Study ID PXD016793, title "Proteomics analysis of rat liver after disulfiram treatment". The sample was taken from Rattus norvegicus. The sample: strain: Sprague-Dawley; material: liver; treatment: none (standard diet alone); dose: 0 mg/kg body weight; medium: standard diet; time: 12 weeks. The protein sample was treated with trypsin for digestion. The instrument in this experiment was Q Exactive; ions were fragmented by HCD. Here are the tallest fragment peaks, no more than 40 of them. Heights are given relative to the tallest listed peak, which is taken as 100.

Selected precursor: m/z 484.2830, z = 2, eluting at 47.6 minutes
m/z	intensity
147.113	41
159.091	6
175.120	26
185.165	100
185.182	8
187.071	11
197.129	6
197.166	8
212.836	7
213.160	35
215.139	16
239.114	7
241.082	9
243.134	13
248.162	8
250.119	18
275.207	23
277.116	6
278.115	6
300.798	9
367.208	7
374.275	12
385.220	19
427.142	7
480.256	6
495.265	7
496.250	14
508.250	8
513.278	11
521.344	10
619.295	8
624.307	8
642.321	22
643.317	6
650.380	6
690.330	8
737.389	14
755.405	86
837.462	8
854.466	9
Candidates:
1. LVLEQHTK (confidence 99%)
PTMs: none; Elemental formula: C43H74N12O13; Calculated monoisotopic mass: 966.5498 Da; Organism: Rattus norvegicus; Peptide ends: one end was not made by the enzyme; Residues whose order the peaks leave open: none
Identified fragments: y1 +K at 147.11 | y2 +T at 248.16 | y3 +H at 385.22 | y4 +Q at 513.28 | y5 +E at 642.32 | y6 +L at 755.41 | y7 +V at 854.47 | b2 +LV at 213.16 | y3-H2O at 367.21 | y4-H2O at 495.27 | y4-NH3 at 496.25 | y5-H2O at 624.31 | y6-H2O at 737.39 | a2 at 185.17 | internal-LE-CO at 215.14 | internal-HT at 239.11 | internal-LE at 243.13 | internal-LEQH at 508.25